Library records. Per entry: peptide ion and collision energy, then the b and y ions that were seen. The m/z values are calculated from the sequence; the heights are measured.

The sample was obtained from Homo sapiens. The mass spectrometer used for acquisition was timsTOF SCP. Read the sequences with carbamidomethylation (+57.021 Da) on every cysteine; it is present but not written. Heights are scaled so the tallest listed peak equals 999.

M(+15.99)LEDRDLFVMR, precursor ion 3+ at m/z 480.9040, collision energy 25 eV
306.1594 / 454 "y2"
405.2278 / 427 "y3"
468.7578 / 645 "y7^2+"
526.2713 / 91 "y8^2+"
552.2963 / 781 "y4"
590.7926 / 999 "y9^2+"
647.3347 / 436 "y10^2+"
665.3803 / 372 "y5"
776.3243 / 454 "b6"
780.4073 / 400 "y6"

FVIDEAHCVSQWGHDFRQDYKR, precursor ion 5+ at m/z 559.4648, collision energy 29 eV
303.2139 / 496 "y2"
466.2773 / 526 "y3"
506.7698 / 359 "y7^2+"
564.2833 / 656 "y8^2+"
581.3042 / 160 "y4"
632.8127 / 549 "y9^2+"
661.3234 / 511 "y10^2+"
709.3628 / 221 "y5"
812.3937 / 305 "b7"
861.9084 / 999 "y13^2+"
1012.5323 / 389 "y7"
1127.5592 / 183 "y8"

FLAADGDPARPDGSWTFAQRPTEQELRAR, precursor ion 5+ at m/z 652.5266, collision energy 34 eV
246.1561 / 517 "y2"
258.1743 / 646 "y4^2+"
261.1598 / 491 "b2"
332.1969 / 586 "b3"
386.7249 / 784 "y6^2+"
451.2462 / 999 "y7^2+"
515.3412 / 431 "y4"
518.2609 / 336 "b5"
550.2964 / 181 "y9^2+"
628.3469 / 723 "y10^2+"
644.3839 / 224 "y5"
690.3093 / 224 "b7"
692.3762 / 913 "y11^2+"
727.8948 / 405 "y12^2+"
801.4290 / 353 "y13^2+"
851.9528 / 689 "y14^2+"
858.3992 / 164 "b9"
901.4850 / 534 "y7"
938.4366 / 344 "b18^2+"
944.9925 / 413 "y15^2+"
1017.0192 / 508 "y17^2+"

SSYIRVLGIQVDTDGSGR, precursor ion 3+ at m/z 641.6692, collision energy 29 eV
304.1635 / 447 "b5^2+"
319.1725 / 310 "y3"
338.1347 / 298 "b3"
376.1939 / 652 "y4"
438.7505 / 652 "b8^2+"
451.2187 / 316 "b4"
467.7149 / 502 "y9^2+"
491.2209 / 744 "y5"
495.2926 / 199 "b9^2+"
559.3218 / 502 "b10^2+"
592.2686 / 875 "y6"
607.3198 / 205 "b5"
706.3882 / 273 "b6"
707.2955 / 999 "y7"
716.8934 / 403 "b13^2+"
736.8944 / 360 "y14^2+"
793.4365 / 56 "y15^2+"
806.3639 / 199 "y8"
819.4723 / 565 "b7"
874.9443 / 484 "b17^2+"
874.9681 / 143 "y16^2+"
876.4938 / 645 "b8"
934.4225 / 149 "y9"
989.5778 / 335 "b9"
1047.5065 / 335 "y10"
1117.6365 / 230 "b10"

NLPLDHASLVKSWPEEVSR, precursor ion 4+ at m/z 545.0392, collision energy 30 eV
262.1510 / 482 "y2"
358.6823 / 820 "y6^2+"
490.2620 / 303 "y4"
608.8196 / 410 "y10^2+"
619.3046 / 392 "y5"
716.3574 / 999 "y6"
870.4392 / 500 "y15^2+"
989.4687 / 294 "y8"

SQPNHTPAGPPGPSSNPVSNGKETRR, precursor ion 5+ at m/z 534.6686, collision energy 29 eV
216.0979 / 617 "b2"
313.1506 / 360 "b3"
331.2201 / 198 "y2"
333.1537 / 896 "b6^2+"
345.2063 / 742 "y5^2+"
432.2677 / 73 "y3"
445.7094 / 543 "b9^2+"
474.2545 / 962 "y8^2+"
494.2358 / 507 "b10^2+"
523.7887 / 198 "y9^2+"
561.3104 / 999 "y4"
564.2525 / 294 "b5"
572.3151 / 955 "y10^2+"
629.3365 / 294 "y11^2+"
663.3153 / 375 "b14^2+"
665.3002 / 176 "b6"
672.8525 / 624 "y12^2+"
716.3686 / 426 "y13^2+"
746.4268 / 301 "y6"
764.8950 / 382 "y14^2+"
793.4057 / 661 "y15^2+"
841.9321 / 338 "y16^2+"
890.4115 / 338 "b9"
890.4584 / 272 "y17^2+"
905.4294 / 419 "b19^2+"

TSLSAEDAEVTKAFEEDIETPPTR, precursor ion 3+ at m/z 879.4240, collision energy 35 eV
235.6397 / 454 "y4^2+"
302.1711 / 280 "b3"
373.2194 / 719 "y3"
389.2031 / 433 "b4"
460.2402 / 217 "b5"
464.7404 / 650 "y8^2+"
470.2722 / 657 "y4"
529.2617 / 238 "y9^2+"
571.3198 / 510 "y5"
589.2828 / 293 "b6"
593.7830 / 489 "y10^2+"
652.3224 / 300 "b13^2+"
667.3171 / 196 "y11^2+"
700.3624 / 999 "y6"
704.3098 / 412 "b7"
725.8566 / 342 "b14^2+"
766.8832 / 391 "y13^2+"
775.3469 / 468 "b8"
790.3779 / 517 "b15^2+"
813.4465 / 391 "y7"
817.4070 / 657 "y14^2+"
854.8992 / 636 "b16^2+"
904.3894 / 196 "b9"
928.4734 / 245 "y8"
931.4625 / 370 "y16^2+"
966.9811 / 210 "y17^2+"
968.9548 / 356 "b18^2+"
1003.4578 / 238 "b10"
1024.4945 / 210 "y18^2+"
1033.4761 / 419 "b19^2+"
1057.5160 / 377 "y9"
1089.0159 / 517 "y19^2+"
1186.5586 / 70 "y10"